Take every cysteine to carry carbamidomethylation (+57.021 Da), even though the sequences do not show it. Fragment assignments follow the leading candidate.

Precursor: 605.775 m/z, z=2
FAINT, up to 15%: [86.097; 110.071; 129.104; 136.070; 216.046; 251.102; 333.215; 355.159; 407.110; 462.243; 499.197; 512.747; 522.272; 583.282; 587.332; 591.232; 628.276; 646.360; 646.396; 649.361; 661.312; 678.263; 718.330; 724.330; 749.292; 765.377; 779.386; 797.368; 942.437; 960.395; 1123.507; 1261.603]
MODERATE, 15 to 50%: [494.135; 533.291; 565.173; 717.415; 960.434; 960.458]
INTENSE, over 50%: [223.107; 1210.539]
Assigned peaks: 86.097 = Imm-L/I, 129.104 = y1-18, 223.107 = a2, 251.102 = b2, 333.215 = y3, 494.135 = b3, 499.197 = internal-Y(ph)ALA, 533.291 = y5, 565.173 = b4, 678.263 = b5, 717.415 = y7, 749.292 = b6, 942.437 = y8-18, 960.434 = y8, 1123.507 = y9, 1210.539 = precursor
Proposed sequence: SYY(ph)ALAESVK [high]
Formula: C52H80N11O20P
Intensity explained: 62%
Bonds covered: 7 of 9
Protein match: Tryptophanase (tnaA, Q8XB34)
Protein's organism: Escherichia coli
Neutral mass: 1209.535 Da
Order taken from the database: S8-K10

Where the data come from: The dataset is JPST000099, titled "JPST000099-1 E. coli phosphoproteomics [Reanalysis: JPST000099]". Source species: Escherichia coli. Conditions of this sample: extract: phosphopeptide enrichment. Protein digestion was performed with trypsin. Spectra were acquired on TripleTOF 5600.